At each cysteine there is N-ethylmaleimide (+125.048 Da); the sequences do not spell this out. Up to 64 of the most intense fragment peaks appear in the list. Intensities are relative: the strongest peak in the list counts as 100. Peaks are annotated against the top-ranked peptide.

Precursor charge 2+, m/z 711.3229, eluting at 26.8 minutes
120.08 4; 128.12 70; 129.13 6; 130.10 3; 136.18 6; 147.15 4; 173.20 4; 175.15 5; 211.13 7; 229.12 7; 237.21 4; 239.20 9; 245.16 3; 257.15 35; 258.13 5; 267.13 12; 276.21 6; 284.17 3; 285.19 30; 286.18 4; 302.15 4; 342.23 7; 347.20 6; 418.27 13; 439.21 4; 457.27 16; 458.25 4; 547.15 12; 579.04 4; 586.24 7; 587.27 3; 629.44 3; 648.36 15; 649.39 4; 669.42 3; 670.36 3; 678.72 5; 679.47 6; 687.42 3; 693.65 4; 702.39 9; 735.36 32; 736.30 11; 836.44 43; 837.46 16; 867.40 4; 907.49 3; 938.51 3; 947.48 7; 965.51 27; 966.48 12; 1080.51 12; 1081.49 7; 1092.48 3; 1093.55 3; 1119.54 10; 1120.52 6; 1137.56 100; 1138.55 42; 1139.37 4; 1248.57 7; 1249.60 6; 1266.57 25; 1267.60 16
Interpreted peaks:
| m/z | ion |
|---|---|
| 128.12 | a1 |
| 175.15 | y1 |
| 257.15 | a2 |
| 267.13 | b2-H2O |
| 276.21 | y2 |
| 285.19 | b2 |
| 342.23 | b3 |
| 347.20 | y3 |
| 418.27 | y4 |
| 439.21 | b4-H2O |
| 457.27 | b4 |
| 458.25 | b4 M+1 |
| 547.15 | y5 |
| 586.24 | b5 |
| 587.27 | b5 M+1 |
| 648.36 | y6 |
| 649.39 | y6 M+1 |
| 669.42 | b6-H2O |
| 687.42 | b6 |
| 702.39 | precursor-H2O++ |
| 735.36 | y7 |
| 736.30 | y7 M+1 |
| 836.44 | y8 |
| 837.46 | y8 M+1 |
| 947.48 | y9-H2O |
| 965.51 | y9 |
| 966.48 | y9 M+1 |
| 1080.51 | y10 |
| 1081.49 | y10 M+1 |
| 1119.54 | y11-H2O |
| 1137.56 | y11 |
| 1138.55 | y11 M+1 |
| 1248.57 | y12-H2O |
| 1266.57 | y12 |
| 1267.60 | y12 M+1 |
Interpretation: (+42.01)-IEGDETSTEAATR
Estimated confidence: medium
Neutral mass: 1420.631 Da

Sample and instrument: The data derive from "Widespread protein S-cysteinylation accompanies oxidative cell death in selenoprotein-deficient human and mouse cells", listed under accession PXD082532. Species in the dataset: Homo sapiens and Mus musculus. In situ TCA precipitation, lysis with NEM thiol blocking, acetone re-precipitation, in-gel trypsin digestion; C18 nanoLC 130-min gradient, Orbitrap Fusion Lumos with FAIMS (-40/-55/-70 V), DDA with HCD and ion-trap MS2. The digesting enzyme was trypsin. Instrument: Orbitrap Fusion Lumos, HCD. Fragment m/z values are accurate only to about 0.5.